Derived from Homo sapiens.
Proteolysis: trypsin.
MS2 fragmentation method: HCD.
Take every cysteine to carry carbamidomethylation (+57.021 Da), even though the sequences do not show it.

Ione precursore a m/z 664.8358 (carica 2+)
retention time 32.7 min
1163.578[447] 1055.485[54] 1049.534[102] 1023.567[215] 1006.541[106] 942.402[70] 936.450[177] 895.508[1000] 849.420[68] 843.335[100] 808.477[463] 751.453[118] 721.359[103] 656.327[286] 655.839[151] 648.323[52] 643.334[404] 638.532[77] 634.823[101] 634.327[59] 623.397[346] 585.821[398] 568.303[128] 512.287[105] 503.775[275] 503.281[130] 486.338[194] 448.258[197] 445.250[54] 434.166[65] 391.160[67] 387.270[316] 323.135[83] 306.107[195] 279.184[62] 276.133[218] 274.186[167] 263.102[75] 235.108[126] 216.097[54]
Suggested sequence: (+43.01)-DFQSGQHVIVR
Confidence: secure
Elemental formula: C57H89N19O18
Calculated monoisotopic mass: 1327.6633 Da
Cleavages seen: 9 of 10
Protein match: Vesicle-fusing ATPase (NSF, P46459)
Precursor neutral mass: 1327.657 Da
Order taken from the database: V10-R11
Fragment matches: 216.097 -> internal-QS, 274.186 -> y2, 276.133 -> internal-FQ, 306.107 -> b2, 387.270 -> y3, 434.166 -> b3, 448.258 -> y8++, 486.338 -> y4, 503.281 -> y9-H2O++, 503.775 -> y9-NH3++, 512.287 -> y9++, 585.821 -> y10++, 623.397 -> y5, 656.327 -> prec-NH3++, 751.453 -> y6, 808.477 -> y7, 843.335 -> b7, 895.508 -> y8, 942.402 -> b8, 1006.541 -> y9-NH3, 1023.567 -> y9, 1055.485 -> b9